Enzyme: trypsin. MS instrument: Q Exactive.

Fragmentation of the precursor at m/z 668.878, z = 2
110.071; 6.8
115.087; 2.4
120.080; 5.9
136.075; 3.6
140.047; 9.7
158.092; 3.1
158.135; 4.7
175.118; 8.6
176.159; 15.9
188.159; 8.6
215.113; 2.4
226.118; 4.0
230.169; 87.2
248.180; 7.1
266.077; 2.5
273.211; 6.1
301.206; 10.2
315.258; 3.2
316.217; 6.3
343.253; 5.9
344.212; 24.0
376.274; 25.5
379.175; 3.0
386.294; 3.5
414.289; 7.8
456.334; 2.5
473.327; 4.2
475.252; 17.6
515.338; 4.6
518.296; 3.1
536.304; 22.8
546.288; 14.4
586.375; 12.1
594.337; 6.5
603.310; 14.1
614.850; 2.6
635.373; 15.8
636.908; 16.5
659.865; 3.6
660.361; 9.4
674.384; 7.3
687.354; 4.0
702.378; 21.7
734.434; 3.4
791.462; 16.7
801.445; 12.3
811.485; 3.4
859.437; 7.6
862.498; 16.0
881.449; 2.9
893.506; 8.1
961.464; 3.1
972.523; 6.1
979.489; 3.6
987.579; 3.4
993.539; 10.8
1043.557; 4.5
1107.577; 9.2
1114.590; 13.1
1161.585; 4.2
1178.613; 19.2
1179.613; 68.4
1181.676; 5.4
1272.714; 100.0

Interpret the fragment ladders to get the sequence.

Charge 2+ and m/z 668.878 put the neutral mass of the precursor at 1335.741 Da.

Series: y; read from: C-terminus; start: water plus a proton (19.018):
y1 376.274: +357.256 = K(+229.16)
y2 536.304: +160.030 = C(+57.02)
y3 635.373: +99.069 = V
y4 734.434: +99.061 = V
y5 791.462: +57.028 = G
y6 862.498: +71.036 = A
y7 993.539: +131.041 = M
The gap from the last y ion to the whole peptide (MH+) is 343.21, which corresponds to N with the terminal +229.16

From the N-terminus, the b series, with one proton (1.007) as its origin:
b1 344.212: +343.205 = N with the terminal +229.16
b2 475.252: +131.040 = M
b3 546.288: +71.036 = A
b4 603.310: +57.022 = G
b5 702.378: +99.068 = V
b6 801.445: +99.067 = V
From the end of the b ladder to the whole peptide (MH+, less water): 517.29 = tentatively C(+57.02) + K(+229.16), order unknown

We match the spectrum to [TMT6plex]-NMAGVVC[Carbamidomethyl]K[TMT6plex], calculated mass 1335.741 Da.

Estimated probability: 99%
Assigned peaks: intact tag at 230.169, a1 at 316.217, b1 at 344.212, y1 at 376.274, b2 at 475.252, a3 at 518.296, y2 at 536.304, b3 at 546.288, b4 at 603.310, y3 at 635.373, precursor-H2O^2 at 659.865, precursor-NH3^2 at 660.361, a5 at 674.384, b5 at 702.378, y4 at 734.434, y5 at 791.462, b6 at 801.445, y6 at 862.498, y7 at 993.539